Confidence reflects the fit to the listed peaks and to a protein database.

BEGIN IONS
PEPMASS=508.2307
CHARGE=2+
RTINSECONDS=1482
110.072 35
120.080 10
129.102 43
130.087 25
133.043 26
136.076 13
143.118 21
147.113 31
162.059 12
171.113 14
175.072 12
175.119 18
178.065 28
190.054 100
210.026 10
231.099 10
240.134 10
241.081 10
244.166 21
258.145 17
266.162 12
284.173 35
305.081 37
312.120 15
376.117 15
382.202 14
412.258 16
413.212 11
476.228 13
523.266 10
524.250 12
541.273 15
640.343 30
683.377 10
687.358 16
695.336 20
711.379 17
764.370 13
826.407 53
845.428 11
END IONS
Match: (ac)-M(ox)DAVQEHK (0.99)
Formula: C41H66N12O16S; Monoisotopic mass: 1014.4440 Da; Error: +2.8 ppm; Bond coverage: 7 of 7; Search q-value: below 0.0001; Order not fixed by the main ion series: none
Peak labels:
110.07: immonium H
129.10: y1-H2O
130.09: y1-NH3
143.12: internal-AV-CO
147.11: y1
162.06: a1
171.11: internal-AV
190.05: b1
241.08: b2-CH4SO
266.16: y2-H2O
284.17: y2
305.08: b2
312.12: b3-CH4SO
376.12: b3
413.21: y3
476.23: parent-CH4SO++
523.27: y4-H2O
524.25: y4-NH3
541.27: y4
640.34: y5
711.38: y6
826.41: y7

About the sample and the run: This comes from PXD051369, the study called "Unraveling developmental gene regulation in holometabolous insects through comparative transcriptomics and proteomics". Sample: Bombyx mori. Recorded for this sample: material: whole animal; time: pupa, day 3 post-pupation; stage: pupa. The protease here was trypsin. Setup: Orbitrap Exploris 480, HCD.